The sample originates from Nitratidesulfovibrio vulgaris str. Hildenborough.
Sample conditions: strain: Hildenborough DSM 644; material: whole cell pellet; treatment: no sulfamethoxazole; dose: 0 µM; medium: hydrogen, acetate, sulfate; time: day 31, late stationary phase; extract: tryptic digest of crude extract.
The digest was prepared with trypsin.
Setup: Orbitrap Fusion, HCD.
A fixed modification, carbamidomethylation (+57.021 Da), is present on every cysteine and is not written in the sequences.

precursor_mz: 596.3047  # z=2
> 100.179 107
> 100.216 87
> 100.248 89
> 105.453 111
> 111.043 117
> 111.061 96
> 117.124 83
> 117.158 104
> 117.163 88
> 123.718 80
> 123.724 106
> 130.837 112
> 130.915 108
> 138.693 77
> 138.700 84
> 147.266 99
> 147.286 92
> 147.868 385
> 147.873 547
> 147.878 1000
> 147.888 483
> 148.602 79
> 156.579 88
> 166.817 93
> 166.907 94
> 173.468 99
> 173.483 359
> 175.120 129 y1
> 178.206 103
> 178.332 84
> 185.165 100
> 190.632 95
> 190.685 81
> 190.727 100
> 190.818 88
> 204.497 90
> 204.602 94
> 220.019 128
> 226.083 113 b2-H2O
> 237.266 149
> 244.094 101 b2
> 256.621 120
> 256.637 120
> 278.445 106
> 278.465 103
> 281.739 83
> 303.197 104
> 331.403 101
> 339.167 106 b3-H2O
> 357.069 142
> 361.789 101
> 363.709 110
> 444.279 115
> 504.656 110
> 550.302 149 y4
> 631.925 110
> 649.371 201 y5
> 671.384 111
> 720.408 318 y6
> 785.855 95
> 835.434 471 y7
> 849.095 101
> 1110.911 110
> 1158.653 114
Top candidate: ENLDAVDFLR
Certainty: 99%
Modified residues: none | Elemental formula: C52H82N14O18 | Calculated monoisotopic mass: 1190.5932 Da | Mass error: +1.4 ppm | Backbone bonds with an ion: 6 of 9 | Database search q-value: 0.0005 | From protein: 1,4-alpha-glucan branching enzyme GlgB (glgB, Q729V5) | Residues: 343-352